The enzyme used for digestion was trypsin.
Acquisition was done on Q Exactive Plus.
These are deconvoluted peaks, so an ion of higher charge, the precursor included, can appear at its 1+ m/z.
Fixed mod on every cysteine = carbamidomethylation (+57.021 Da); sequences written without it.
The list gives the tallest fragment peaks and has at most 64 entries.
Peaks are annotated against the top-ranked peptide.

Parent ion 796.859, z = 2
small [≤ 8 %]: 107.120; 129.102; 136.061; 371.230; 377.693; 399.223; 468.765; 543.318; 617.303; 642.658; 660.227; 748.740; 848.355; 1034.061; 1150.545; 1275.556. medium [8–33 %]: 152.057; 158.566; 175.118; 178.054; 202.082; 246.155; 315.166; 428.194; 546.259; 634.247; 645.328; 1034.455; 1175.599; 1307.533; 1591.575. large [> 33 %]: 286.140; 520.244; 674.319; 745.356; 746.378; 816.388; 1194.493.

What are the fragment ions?
y1 +R (175.118) | y2 +A (246.155) | y5 +DQQ (617.303) | y6 +G (674.319) | y7 +A (745.356) | y8 +A (816.388) | y9 +W[Dioxidation] (1034.455) | y10 +C (1194.493) | b3 +IGD (286.140) | b4 +L (399.223) | b7 +CW[Dioxidation]A (848.355) | a4 (371.230)

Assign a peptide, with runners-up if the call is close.
1. IGDLCW[Dioxidation]AAGDQQAR (0.90)

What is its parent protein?
Pyruvate dehydrogenase E1 component (aceE, P0AFG9), residues 608 to 621.

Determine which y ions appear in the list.
y1, y2, y5, y6, y7, y8, y9 and y10.

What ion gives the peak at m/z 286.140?
That's b3 at m/z 286.140, in other words the first 3 residues (IGD), charge 1+.